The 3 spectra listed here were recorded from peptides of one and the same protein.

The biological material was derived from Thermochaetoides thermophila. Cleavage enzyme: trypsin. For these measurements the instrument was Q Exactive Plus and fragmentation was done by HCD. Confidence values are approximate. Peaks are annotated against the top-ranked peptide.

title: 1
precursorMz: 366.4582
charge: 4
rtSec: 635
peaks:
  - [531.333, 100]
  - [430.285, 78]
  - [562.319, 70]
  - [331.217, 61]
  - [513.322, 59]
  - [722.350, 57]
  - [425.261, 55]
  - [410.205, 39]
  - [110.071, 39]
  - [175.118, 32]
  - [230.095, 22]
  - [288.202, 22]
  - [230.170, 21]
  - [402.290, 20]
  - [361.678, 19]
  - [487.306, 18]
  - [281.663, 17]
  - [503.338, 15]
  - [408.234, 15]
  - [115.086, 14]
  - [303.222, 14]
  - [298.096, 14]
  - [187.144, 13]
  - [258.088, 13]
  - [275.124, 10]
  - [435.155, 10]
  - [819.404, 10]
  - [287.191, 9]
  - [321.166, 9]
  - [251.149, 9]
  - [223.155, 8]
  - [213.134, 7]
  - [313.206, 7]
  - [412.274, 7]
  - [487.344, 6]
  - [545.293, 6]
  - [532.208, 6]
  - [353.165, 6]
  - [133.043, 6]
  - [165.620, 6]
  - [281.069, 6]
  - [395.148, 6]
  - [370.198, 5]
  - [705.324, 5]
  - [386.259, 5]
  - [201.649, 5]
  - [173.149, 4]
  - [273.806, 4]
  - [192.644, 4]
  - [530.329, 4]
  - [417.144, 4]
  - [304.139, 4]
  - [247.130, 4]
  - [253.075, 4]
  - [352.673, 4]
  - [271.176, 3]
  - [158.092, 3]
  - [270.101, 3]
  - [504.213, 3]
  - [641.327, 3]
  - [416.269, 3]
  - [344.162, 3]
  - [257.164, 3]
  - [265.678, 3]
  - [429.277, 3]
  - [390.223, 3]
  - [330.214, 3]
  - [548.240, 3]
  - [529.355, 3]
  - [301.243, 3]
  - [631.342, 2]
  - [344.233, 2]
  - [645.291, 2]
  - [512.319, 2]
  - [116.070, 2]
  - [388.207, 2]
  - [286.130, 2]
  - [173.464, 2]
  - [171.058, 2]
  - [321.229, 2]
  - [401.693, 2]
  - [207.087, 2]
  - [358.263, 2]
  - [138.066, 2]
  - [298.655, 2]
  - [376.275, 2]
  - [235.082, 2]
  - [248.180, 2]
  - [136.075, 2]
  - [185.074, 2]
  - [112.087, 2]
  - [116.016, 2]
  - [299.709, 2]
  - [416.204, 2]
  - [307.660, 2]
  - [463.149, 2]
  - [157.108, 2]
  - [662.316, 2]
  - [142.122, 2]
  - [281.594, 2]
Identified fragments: y1 (175.12) | y2 (288.20) | y3 (425.26) | y3²⁺ (213.13) | y4 (562.32) | y4²⁺ (281.66) | y5 (722.35) | y5²⁺ (361.68) | y6 (819.40) | y6²⁺ (410.21) | y6³⁺ (273.81) | b1 (331.22) | b2 (430.29) | b3 (531.33) | y1-H2O (157.11) | y1-NH3 (158.09) | y2-NH3 (271.18) | y3-NH3 (408.23) | y4-NH3 (545.29) | y5-NH3 (705.32) | y5-NH3²⁺ (353.17) | y6-NH3²⁺ (401.69) | b2-H2O (412.27) | b3-H2O (513.32) | a1 (303.22) | a2 (402.29) | a3 (503.34) | HI-CO internal (223.16) | PC[Carbamidomethyl]-CO internal (230.10) | HH-CO internal (247.13) | HI internal (251.15) | PC[Carbamidomethyl] internal (258.09) | C[Carbamidomethyl]H-CO internal (270.10) | HH internal (275.12) | C[Carbamidomethyl]H internal (298.10) | HHI internal (388.21) | PC[Carbamidomethyl]H internal (395.15) | C[Carbamidomethyl]HH internal (435.16) | PC[Carbamidomethyl]HH internal (532.21) | C[Carbamidomethyl]HHI internal (548.24) | PC[Carbamidomethyl]HHI internal (645.29) | Imm-H (110.07) | Imm-R-NH3 (112.09) | Imm-C(cam) (133.04) | whole tag (230.17)
Proposed peptide: [TMT6plex]-TVTIPC[Carbamidomethyl]HHIR
Posterior probability: 99%

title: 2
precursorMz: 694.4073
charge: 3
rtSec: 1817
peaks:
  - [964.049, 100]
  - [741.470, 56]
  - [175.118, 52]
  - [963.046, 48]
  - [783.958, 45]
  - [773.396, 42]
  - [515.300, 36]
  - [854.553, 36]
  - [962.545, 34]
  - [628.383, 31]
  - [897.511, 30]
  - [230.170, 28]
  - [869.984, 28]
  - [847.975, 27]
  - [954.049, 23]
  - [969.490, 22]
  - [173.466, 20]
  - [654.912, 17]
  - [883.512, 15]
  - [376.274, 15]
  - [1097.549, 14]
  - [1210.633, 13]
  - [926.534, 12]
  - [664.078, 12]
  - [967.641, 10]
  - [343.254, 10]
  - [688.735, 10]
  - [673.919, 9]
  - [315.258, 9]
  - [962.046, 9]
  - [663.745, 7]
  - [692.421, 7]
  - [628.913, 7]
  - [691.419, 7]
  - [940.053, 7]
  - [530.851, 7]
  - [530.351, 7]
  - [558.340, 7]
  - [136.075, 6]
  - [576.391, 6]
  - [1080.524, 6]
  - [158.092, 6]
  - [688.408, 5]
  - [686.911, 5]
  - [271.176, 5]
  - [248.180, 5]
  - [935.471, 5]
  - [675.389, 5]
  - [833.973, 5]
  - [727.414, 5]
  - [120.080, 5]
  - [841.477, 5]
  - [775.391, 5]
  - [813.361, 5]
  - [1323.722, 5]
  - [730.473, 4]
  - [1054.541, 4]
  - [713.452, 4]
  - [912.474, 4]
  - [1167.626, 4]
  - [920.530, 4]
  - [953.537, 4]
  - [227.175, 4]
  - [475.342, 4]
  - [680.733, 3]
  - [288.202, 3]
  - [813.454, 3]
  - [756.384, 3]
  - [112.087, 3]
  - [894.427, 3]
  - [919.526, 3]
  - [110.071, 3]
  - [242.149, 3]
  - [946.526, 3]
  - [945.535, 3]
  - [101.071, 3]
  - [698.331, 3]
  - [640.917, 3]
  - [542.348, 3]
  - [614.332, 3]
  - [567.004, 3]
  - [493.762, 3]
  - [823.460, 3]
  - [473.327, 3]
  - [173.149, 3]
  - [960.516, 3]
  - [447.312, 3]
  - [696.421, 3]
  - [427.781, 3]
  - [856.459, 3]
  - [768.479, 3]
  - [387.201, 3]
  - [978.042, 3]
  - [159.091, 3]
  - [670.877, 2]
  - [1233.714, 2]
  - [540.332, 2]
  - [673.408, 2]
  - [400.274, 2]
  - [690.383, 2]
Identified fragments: y1 (175.12) | y2 (288.20) | y6 (773.40) | y6²⁺ (387.20) | y8²⁺ (493.76) | y10²⁺ (614.33) | y11²⁺ (670.88) | y12²⁺ (727.41) | y13²⁺ (783.96) | y14²⁺ (841.48) | y15²⁺ (869.98) | b1 (343.25) | b2 (400.27) | b3 (515.30) | b4 (628.38) | b5 (741.47) | b6 (854.55) | b7 (967.64) | b10²⁺ (654.91) | b13²⁺ (847.98) | b14²⁺ (897.51) | b15²⁺ (954.05) | y1-NH3 (158.09) | y2-NH3 (271.18) | y7-NH3 (912.47) | y8-NH3 (969.49) | y9-NH3 (1097.55) | y10-NH3 (1210.63) | y11-NH3 (1323.72) | b15-NH3²⁺ (945.54) | a1 (315.26) | precursor-H2O³⁺ (688.41) | precursor-NH3³⁺ (688.74) | IL internal (227.18) | LQ internal (242.15) | Imm-Q (101.07) | Imm-R-NH3 (112.09) | whole tag (230.17)
Proposed peptide: [TMT6plex]-LGDILILQGRPC[Carbamidomethyl]Q[Deamidated]VIR
Posterior probability: 98%

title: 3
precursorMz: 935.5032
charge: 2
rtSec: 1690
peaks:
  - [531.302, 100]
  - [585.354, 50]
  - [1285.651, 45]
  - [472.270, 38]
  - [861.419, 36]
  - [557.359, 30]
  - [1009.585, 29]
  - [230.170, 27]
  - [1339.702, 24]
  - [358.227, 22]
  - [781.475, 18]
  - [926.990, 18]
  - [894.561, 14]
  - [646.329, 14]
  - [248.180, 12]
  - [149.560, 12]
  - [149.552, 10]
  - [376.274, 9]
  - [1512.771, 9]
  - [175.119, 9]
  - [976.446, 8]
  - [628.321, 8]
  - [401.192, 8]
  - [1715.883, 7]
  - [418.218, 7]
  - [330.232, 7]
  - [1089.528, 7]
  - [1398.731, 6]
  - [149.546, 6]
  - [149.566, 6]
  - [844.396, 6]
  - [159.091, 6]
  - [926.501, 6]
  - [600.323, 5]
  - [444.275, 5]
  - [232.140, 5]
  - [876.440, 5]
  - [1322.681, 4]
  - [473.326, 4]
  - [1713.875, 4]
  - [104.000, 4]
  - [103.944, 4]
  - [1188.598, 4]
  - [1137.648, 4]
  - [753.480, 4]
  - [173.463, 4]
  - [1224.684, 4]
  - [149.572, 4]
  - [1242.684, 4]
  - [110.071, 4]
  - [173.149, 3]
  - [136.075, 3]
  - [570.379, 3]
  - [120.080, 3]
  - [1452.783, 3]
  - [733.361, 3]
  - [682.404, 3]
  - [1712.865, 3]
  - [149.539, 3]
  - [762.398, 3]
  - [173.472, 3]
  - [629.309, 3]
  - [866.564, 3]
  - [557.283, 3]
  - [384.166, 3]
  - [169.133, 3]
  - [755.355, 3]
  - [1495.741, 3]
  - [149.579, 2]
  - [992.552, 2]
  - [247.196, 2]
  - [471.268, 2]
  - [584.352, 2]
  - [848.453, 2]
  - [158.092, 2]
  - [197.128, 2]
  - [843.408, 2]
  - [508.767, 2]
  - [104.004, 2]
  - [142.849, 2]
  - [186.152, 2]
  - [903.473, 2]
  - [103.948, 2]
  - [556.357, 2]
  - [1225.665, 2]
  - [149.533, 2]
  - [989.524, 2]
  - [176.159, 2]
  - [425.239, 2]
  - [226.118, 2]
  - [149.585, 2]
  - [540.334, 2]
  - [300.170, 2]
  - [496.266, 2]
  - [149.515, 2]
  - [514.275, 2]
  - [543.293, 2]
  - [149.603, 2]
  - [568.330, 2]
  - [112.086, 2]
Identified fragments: y1 (175.12) | y2 (232.14) | y3 (418.22) | y4 (531.30) | y5 (646.33) | y6 (733.36) | y7 (861.42) | y8 (976.45) | y9 (1089.53) | y10 (1188.60) | y11 (1285.65) | y12 (1398.73) | y13 (1512.77) | b1 (358.23) | b2 (472.27) | b3 (585.35) | b4 (682.40) | b5 (781.48) | b6 (894.56) | b7 (1009.59) | b8 (1137.65) | b9 (1224.68) | b10 (1339.70) | b11 (1452.78) | y1-NH3 (158.09) | y3-NH3 (401.19) | y4-NH3 (514.28) | y7-H2O (843.41) | y7-NH3 (844.40) | y13-NH3 (1495.74) | b3-NH3 (568.33) | b7-NH3 (992.55) | b10-NH3 (1322.68) | a1 (330.23) | a2 (444.28) | a3 (557.36) | a5 (753.48) | a6 (866.56) | precursor-H2O²⁺ (926.50) | precursor-NH3²⁺ (926.99) | PV-CO internal (169.13) | PV internal (197.13) | LW internal (300.17) | PVID internal (425.24) | Imm-R-NH3 (112.09) | Imm-W (159.09) | whole tag (230.17)
Proposed peptide: [TMT6plex]-QNLPVIDQSN[Deamidated]LWGR
Posterior probability: 99%

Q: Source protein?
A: Putative woronin body protein (CTHT_0014000, G0S1L2, Chaetomium thermophilum).

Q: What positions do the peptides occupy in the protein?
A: TVTIPCHHIR (382-391), LGDILILQGRPCQVIR (392-407), QNLPVIDQSNLWGR (478-491).

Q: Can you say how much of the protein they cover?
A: 40 of its 527 residues (8%).